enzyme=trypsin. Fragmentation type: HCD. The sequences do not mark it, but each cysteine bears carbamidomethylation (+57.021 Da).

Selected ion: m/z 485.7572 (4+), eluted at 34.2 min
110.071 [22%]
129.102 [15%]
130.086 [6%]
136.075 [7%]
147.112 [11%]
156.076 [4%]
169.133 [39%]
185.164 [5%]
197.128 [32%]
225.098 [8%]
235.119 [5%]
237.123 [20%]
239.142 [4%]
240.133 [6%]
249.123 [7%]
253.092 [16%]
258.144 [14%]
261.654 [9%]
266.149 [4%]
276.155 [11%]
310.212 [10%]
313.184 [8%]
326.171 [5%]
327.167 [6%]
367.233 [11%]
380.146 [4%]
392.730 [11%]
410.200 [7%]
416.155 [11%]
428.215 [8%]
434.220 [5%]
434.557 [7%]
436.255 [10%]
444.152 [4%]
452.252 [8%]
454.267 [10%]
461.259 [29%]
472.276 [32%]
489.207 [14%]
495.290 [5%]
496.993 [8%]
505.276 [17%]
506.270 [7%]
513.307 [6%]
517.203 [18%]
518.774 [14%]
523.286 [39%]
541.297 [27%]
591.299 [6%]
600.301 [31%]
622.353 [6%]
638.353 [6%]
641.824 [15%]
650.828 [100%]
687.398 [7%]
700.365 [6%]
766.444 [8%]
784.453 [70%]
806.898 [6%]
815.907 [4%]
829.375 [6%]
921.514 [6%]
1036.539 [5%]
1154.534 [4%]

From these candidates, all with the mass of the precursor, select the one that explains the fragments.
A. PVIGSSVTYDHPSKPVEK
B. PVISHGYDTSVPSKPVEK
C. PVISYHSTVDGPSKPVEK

A fits best. b and y ion matches: 20 for A, 9 for B and 9 for C.

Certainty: 0.99
Fragment matches: 110.07 -> H immonium, 129.10 -> y1-H2O, 130.09 -> y1-NH3, 136.08 -> Y immonium, 147.11 -> y1, 169.13 -> a2, 197.13 -> b2, 225.10 -> internal DH-CO, 235.12 -> internal HP, 253.09 -> internal DH, 258.14 -> y2-H2O, 276.16 -> y2, 310.21 -> b3, 313.18 -> internal PSK, 326.17 -> internal PVE, 367.23 -> b4, 380.15 -> internal TYD, 392.73 -> y7^2, 416.16 -> internal YDH, 434.22 -> y11^3, 434.56 -> y11^3 M+1, 436.26 -> b5-H2O, 452.25 -> y8-H2O^2, 454.27 -> b5, 461.26 -> y8^2, 472.28 -> y4, 517.20 -> internal TYDH, 518.77 -> y9^2, 523.29 -> b6-H2O, 541.30 -> b6, 591.30 -> y10-H2O^2, 600.30 -> y10^2, 622.35 -> b7-H2O, 638.35 -> internal PSKPVE, 641.82 -> y11-H2O^2, 650.83 -> y11^2, 687.40 -> y6, 700.37 -> y12^2, 766.44 -> y7-H2O, 784.45 -> y7, 806.90 -> y15-H2O^2, 815.91 -> y15^2, 921.51 -> y8, 1036.54 -> y9